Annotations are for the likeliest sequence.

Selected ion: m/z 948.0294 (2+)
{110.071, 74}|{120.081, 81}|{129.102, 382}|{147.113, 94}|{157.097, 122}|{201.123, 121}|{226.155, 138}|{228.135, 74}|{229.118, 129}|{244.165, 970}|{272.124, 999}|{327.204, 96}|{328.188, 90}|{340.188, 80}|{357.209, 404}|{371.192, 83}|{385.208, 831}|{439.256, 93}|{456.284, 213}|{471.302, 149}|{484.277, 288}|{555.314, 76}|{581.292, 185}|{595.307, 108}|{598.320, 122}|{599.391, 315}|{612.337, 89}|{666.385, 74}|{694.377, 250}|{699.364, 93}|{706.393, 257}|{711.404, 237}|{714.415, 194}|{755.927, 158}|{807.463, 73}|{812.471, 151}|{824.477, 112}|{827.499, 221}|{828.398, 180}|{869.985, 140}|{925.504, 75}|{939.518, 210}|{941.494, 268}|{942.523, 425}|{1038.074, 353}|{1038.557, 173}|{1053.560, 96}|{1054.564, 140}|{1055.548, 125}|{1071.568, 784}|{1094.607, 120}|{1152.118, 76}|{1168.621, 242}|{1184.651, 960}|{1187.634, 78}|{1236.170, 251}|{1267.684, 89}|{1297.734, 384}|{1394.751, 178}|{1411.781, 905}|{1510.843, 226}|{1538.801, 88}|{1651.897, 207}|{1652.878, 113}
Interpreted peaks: 147.113 is y(1) +K; 244.165 is y(2) +P; 599.391 is y(5) +KNL; 714.415 is y(6) +D; 827.499 is y(7) +I; 942.523 is y(8) +D; 1071.568 is y(9) +E; 1184.651 is y(10) +L; 1297.734 is y(11) +L; 1411.781 is y(12) +N; 706.393 is y(12)^2; 1510.843 is y(13) +V; 755.927 is y(13)^2; 812.471 is y(14)^2 +L; 869.985 is y(15)^2 +D; 157.097 is b(2) +GV; 272.124 is b(3) +D; 385.208 is b(4) +L; 484.277 is b(5) +V; 598.320 is b(6) +N; 711.404 is b(7) +L; 1538.801 is b(14); 1651.897 is b(15) +L; 226.155 is y(2)-18; 925.504 is y(8)-17; 1053.560 is y(9)-18; 1394.751 is y(12)-17; 581.292 is b(6)-17; 694.377 is b(7)-17; 807.463 is b(8)-17; 129.102 is a(2); 456.284 is a(5); 939.518 is p-17^2; 201.123 is internal DL-28; 228.135 is internal NL; 229.118 is internal DL; 327.204 is internal LVN; 328.188 is internal VDL
Proposed peptide: GVDLVNLLEDIDKNLPK (confidence 99%)
Molecular formula: C84H143N21O28; Share of listed intensity explained: 75%; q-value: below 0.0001; Protein match: Ribosome-binding factor A (rbfA, B2UQQ2); Protein's organism: Akkermansia muciniphila; Residues the ladder does not order: G1-V2, K13-N14

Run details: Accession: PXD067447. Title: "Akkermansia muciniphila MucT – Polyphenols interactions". Taxon: Akkermansia muciniphila ATCC BAA-835. The sample: strain: MucT (ATCC BAA-835); material: cells; medium: basal medium; treatment: vehicle control; time: 21 h. Digestion was done with trypsin. The spectra come from Orbitrap Exploris 480, and fragmentation was by HCD.